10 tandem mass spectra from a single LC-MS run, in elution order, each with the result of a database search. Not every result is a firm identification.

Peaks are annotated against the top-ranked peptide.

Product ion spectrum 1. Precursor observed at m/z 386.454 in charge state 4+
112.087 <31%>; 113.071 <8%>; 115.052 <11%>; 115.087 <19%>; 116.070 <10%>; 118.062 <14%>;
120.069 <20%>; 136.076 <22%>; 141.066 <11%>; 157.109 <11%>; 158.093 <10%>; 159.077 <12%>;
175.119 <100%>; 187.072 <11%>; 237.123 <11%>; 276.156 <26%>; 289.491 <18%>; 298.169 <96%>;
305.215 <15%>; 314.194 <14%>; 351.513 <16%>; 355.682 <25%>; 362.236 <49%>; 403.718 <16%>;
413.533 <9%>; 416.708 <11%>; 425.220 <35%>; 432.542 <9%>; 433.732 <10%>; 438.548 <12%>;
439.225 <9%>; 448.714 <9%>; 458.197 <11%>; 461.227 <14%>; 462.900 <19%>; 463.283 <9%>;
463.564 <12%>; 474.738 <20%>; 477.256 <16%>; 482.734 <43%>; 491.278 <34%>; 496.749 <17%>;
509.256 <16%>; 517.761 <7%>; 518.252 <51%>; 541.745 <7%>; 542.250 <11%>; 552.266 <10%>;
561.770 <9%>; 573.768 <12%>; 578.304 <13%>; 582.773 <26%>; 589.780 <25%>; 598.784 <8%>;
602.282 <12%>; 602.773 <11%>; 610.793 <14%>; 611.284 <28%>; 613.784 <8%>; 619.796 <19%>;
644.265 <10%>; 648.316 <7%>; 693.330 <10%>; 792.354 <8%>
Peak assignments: 175.119 -> y1 +R; 298.169 -> y4(2+) +TYR; 355.682 -> y5(2+) +D; 433.732 -> y6(2+) +R; 289.491 -> y6(3+); 351.513 -> y8(3+) +AD; 362.236 -> b1 +[+304.2071]-G; 491.278 -> b2 +E; 474.738 -> b6(2+); 157.109 -> y1-H2O; 158.093 -> y1-NH3; 314.194 -> y2-NH3; 477.256 -> y3-NH3; 578.304 -> y4-NH3; 693.330 -> y5-NH3; 425.220 -> y6-NH3(2+); 482.734 -> y7-NH3(2+); 517.761 -> y8-H2O(2+); 518.252 -> y8-NH3(2+); 582.773 -> y9-NH3(2+); 463.283 -> a2; 159.077 -> internal AD-CO; 187.072 -> internal AD; 458.197 -> internal ADRD; 112.087 -> R-NH3 immonium; 136.076 -> Y immonium; 305.215 -> cleaved tag
Top candidate: [+304.2071]-GEADRDTYRR (0.90)
Modifications: a TMTpro tag on the N-terminus
Calculated mass: 1541.7871 Da
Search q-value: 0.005
Protein: Small ribosomal subunit protein eS10 (RPS10, P46783)
Organism: Homo sapiens
Precursor neutral mass: 1541.787 Da

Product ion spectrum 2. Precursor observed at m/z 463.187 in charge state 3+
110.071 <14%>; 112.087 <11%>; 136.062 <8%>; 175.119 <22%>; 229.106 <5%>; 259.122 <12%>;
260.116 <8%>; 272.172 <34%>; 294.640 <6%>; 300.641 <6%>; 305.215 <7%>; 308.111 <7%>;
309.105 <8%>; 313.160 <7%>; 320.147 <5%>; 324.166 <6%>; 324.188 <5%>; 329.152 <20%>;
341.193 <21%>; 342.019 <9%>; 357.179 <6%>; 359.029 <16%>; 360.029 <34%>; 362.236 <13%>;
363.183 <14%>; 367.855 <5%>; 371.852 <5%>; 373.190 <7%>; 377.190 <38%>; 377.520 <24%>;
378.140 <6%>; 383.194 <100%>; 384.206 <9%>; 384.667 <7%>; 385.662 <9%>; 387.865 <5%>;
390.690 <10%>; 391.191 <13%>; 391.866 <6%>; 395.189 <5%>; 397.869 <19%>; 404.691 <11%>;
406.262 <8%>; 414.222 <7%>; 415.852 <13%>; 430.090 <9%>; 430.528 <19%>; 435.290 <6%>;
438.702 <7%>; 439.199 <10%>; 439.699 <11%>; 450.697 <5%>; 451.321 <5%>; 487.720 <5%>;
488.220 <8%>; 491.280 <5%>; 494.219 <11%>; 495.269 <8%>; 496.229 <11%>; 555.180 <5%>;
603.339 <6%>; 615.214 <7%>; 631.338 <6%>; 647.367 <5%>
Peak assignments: 175.119 -> y1 +R; 391.191 -> y3 +ES; 615.214 -> y5 +GS[+79.9663]; 308.111 -> y5(2+); 406.262 -> b1 +[+304.2071]-T; 259.122 -> y5-H3PO4(2+); 378.140 -> y7-H3PO4(2+); 430.528 -> precursor-H3PO4(3+); 112.087 -> R-NH3 immonium; 305.215 -> cleaved tag
Top candidate: [+304.2071]-TEAS[+79.9663]GS[+79.9663]ESR (0.30)
Precursor neutral mass: 1386.539 Da

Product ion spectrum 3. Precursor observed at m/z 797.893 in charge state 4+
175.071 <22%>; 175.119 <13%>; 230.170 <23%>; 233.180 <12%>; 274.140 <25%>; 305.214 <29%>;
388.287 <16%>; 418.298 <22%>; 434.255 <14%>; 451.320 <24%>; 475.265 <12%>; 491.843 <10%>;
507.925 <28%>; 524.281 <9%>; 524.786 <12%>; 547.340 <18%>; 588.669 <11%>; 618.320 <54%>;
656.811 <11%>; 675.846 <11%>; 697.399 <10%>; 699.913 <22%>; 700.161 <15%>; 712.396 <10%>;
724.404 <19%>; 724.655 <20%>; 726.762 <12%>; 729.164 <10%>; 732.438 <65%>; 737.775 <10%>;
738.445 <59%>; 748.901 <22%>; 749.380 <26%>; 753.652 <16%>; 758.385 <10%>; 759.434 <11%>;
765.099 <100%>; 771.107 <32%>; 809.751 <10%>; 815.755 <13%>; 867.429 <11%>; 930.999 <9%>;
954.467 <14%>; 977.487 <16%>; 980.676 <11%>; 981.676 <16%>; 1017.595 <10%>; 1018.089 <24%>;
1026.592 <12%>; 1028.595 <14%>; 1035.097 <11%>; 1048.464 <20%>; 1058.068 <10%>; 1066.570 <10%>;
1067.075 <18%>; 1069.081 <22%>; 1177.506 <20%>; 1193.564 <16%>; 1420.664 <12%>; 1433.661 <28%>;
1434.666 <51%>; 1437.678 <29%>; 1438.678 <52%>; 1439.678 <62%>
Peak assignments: none made
Top candidate: no reliable match
Precursor neutral mass: 3187.543 Da

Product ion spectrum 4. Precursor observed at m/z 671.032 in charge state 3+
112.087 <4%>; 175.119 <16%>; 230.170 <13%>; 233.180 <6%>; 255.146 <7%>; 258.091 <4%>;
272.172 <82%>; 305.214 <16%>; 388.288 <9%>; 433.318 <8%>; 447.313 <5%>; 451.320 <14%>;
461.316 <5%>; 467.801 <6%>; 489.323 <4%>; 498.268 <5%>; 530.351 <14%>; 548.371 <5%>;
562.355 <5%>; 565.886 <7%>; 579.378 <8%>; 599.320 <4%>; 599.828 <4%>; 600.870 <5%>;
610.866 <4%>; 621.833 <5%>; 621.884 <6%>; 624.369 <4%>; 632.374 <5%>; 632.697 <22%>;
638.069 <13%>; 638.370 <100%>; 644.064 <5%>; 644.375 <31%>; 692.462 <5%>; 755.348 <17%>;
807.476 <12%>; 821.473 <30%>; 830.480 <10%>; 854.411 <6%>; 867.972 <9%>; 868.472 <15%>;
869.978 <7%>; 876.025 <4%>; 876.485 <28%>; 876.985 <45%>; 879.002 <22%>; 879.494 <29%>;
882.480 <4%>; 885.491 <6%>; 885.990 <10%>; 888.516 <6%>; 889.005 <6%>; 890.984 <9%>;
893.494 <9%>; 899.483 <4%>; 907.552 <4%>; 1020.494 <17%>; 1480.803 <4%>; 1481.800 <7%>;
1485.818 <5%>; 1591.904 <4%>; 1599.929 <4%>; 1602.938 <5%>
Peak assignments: 175.119 -> y1 +R; 272.172 -> y2 +P; 498.268 -> y4 +PE; 755.348 -> y6 +PC[+57.0215]; 854.411 -> y7 +V; 461.316 -> b1 +[+304.2071]-R; 447.313 -> b2(2+) +K[+304.2071]; 255.146 -> y2-NH3; 1020.494 -> y9-H3PO4; 530.351 -> b4-H3PO4(2+); 821.473 -> b9-H3PO4(2+); 433.318 -> a1; 638.370 -> precursor-H3PO4(3+); 112.087 -> R-NH3 immonium; 305.214 -> cleaved tag
Top candidate: [+304.2071]-RK[+304.2071]PS[+79.9663]VPC[+57.0215]PEPR (0.90)
Modifications: a TMTpro tag on the N-terminus, a TMTpro tag on K2, phosphorylation on S4 and carbamidomethylation on C7
Calculated mass: 2010.0731 Da
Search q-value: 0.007
Protein: KN motif and ankyrin repeat domain-containing protein 1 (KANK1, Q14678)
Organism: Homo sapiens
Precursor neutral mass: 2010.074 Da

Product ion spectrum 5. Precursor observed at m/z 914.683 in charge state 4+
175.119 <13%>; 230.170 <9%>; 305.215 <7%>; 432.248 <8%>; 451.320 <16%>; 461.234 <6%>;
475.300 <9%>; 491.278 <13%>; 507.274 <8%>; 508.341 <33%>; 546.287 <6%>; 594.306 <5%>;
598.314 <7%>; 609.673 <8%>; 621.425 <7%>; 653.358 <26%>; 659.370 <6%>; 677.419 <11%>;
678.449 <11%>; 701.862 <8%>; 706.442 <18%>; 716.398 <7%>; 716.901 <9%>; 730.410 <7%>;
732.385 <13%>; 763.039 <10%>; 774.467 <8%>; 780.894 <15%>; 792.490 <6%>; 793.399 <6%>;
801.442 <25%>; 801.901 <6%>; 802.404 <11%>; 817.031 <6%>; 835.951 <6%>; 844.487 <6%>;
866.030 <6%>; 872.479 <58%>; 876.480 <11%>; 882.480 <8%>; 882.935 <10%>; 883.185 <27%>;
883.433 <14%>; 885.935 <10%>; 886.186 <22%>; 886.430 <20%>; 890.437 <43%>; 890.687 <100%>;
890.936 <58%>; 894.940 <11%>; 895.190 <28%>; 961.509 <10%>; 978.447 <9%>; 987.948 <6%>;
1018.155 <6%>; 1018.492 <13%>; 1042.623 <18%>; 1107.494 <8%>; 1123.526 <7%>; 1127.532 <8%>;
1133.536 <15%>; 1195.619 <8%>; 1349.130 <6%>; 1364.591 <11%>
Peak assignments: 451.320 -> y1 +K[+304.2071]; 508.341 -> y2 +G; 621.425 -> y3 +L; 792.490 -> y5 +GN; 1042.623 -> y7 +IH; 801.901 -> y11(2+); 883.433 -> y12(2+) +Y; 793.399 -> y11-NH3(2+); 305.215 -> cleaved tag
Top candidate: [+42.0106]-MAAHVGASRTPQEVM[+15.9949]EHYVSMY[+79.9663]IHGNLGK[+304.2071] (0.30); or [+42.0106]-M[+15.9949]AAHVGASRTPQEVMEHYVS[+79.9663]MYIHGNLGK[+304.2071] (0.20); or [+42.0106]-MAAHVGASRTPQEVM[+15.9949]EHYVS[+79.9663]MYIHGNLGK[+304.2071] (0.20); or [+42.0106]-MAAHVGASRTPQEVM[+15.9949]EHY[+79.9663]VSMYIHGNLGK[+304.2071] (0.10)
Localization is not certain.
Precursor neutral mass: 3654.703 Da

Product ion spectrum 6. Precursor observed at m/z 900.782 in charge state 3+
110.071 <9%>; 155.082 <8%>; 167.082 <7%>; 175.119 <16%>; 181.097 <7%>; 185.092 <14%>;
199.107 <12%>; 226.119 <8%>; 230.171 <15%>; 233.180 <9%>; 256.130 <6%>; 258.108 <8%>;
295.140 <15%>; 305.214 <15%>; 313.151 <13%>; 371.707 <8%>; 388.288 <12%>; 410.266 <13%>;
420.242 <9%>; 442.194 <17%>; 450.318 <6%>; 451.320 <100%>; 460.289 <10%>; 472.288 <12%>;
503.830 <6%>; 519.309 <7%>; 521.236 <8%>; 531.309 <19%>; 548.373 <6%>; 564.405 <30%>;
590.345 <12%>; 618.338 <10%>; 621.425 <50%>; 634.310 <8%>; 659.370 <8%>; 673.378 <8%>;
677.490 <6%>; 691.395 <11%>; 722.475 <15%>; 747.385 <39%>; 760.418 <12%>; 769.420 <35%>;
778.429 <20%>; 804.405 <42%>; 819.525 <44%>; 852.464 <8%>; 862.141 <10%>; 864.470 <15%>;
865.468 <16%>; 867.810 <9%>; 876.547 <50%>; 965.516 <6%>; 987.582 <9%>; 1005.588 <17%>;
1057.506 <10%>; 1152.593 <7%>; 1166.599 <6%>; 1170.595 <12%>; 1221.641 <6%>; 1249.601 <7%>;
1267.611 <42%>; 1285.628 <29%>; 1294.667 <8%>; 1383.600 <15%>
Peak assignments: none made
Top candidate: unassigned
Precursor neutral mass: 2699.324 Da

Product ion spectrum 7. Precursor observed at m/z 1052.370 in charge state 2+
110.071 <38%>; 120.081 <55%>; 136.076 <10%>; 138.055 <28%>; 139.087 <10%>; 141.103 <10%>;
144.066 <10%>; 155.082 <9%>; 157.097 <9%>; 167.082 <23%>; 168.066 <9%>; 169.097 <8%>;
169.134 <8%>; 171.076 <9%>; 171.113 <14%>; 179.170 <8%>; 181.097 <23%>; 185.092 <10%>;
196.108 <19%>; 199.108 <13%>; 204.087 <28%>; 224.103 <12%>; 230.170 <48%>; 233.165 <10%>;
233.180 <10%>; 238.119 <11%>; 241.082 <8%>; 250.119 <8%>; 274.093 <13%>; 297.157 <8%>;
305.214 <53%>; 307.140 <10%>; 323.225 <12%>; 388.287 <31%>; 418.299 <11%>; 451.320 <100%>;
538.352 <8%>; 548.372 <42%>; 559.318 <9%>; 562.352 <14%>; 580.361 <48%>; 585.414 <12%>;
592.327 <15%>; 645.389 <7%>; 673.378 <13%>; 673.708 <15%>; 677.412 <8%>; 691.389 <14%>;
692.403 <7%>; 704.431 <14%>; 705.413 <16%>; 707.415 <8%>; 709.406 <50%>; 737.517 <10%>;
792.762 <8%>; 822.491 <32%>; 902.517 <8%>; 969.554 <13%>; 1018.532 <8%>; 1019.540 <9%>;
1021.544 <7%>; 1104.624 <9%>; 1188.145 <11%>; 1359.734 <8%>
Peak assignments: none made
Top candidate: unassigned
Precursor neutral mass: 2102.725 Da

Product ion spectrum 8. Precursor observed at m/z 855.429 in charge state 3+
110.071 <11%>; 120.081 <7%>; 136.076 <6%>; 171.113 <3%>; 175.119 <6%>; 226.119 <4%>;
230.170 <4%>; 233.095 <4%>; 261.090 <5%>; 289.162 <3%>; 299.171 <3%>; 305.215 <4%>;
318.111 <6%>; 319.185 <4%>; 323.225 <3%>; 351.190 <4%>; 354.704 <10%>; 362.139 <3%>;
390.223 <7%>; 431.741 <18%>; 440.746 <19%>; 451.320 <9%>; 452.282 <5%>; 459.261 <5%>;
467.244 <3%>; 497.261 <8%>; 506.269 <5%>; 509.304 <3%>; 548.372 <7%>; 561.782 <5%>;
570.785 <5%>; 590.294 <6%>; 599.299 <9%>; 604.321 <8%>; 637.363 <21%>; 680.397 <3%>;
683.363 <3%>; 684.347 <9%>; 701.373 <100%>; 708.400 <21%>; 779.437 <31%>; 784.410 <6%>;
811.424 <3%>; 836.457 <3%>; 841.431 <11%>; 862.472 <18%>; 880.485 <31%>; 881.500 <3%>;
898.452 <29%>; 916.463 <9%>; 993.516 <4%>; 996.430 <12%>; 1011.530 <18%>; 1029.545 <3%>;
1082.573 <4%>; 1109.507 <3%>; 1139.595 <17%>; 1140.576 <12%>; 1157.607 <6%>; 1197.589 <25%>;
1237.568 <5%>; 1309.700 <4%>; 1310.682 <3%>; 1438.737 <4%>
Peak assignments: 451.320 -> y1 +K[+304.2071]; 548.372 -> y2 +P; 708.400 -> y3 +C[+57.0215]; 354.704 -> y3(2+); 452.282 -> b1 +[+304.2071]-F; 1197.589 -> b6; 120.081 -> F immonium; 136.076 -> Y immonium; 305.215 -> cleaved tag
Top candidate: [+304.2071]-FFY[+79.9663]LLEPGVPAGT[+79.9663]C[+57.0215]PK[+304.2071] (0.30)
Precursor neutral mass: 2563.265 Da

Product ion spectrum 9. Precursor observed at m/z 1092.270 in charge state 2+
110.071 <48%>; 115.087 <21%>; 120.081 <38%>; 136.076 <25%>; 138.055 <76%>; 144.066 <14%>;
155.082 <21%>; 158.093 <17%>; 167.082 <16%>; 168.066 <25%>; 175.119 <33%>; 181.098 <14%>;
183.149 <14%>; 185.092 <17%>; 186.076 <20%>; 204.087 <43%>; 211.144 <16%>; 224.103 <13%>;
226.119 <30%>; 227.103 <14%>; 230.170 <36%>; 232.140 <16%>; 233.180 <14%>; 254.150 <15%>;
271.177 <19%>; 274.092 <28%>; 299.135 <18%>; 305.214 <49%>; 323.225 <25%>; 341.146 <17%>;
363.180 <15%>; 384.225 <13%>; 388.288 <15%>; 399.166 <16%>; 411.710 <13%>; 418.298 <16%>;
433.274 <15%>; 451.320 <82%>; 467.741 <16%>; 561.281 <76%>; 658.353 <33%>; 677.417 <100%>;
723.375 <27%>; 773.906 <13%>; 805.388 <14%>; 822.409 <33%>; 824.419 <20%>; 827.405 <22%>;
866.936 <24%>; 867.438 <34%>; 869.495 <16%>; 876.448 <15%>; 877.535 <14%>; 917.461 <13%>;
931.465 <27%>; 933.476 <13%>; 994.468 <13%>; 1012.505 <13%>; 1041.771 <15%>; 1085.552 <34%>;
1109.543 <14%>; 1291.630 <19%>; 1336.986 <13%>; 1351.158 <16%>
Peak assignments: none made
Top candidate: no reliable match
Precursor neutral mass: 2182.525 Da

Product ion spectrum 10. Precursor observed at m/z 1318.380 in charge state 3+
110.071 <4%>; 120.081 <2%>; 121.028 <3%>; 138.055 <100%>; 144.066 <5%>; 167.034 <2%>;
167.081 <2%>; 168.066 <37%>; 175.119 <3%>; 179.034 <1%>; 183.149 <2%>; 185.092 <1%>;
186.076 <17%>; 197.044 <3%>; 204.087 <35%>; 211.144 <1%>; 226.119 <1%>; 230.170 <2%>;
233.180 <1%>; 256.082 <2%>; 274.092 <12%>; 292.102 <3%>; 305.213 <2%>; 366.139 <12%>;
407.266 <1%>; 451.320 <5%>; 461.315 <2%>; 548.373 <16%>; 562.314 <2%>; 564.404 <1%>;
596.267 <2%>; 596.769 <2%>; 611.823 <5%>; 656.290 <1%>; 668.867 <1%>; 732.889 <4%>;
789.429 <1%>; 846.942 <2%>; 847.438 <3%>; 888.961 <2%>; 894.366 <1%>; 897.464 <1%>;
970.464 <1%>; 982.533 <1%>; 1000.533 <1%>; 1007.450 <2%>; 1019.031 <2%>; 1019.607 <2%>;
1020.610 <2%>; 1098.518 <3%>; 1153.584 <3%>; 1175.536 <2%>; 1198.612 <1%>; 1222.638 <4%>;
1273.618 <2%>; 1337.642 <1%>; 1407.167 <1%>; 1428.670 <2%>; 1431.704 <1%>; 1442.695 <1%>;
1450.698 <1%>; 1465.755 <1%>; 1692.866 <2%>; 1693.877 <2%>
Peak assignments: 451.320 -> y1 +K[+304.2071]; 548.373 -> y2 +P; 1222.638 -> y8; 611.823 -> y8(2+); 897.464 -> y13(2+); 1273.618 -> y20-NH3(2+); 305.213 -> cleaved tag
Top candidate: [+304.2071]-DLPK[+304.2071]RTATQRPEGTSLQQDPEAPT[+79.9663]VPK[+304.2071] (0.60)
Precursor neutral mass: 3952.118 Da

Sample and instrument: Biological source: Homo sapiens. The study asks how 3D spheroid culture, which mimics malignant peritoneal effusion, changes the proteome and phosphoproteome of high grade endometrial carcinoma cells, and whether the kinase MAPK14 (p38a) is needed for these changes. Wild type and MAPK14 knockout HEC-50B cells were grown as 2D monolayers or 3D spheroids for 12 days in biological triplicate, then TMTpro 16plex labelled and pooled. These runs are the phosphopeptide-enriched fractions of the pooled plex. Digestion enzyme: trypsin. MS instrument: Orbitrap Exploris 480 | fragmentation: HCD.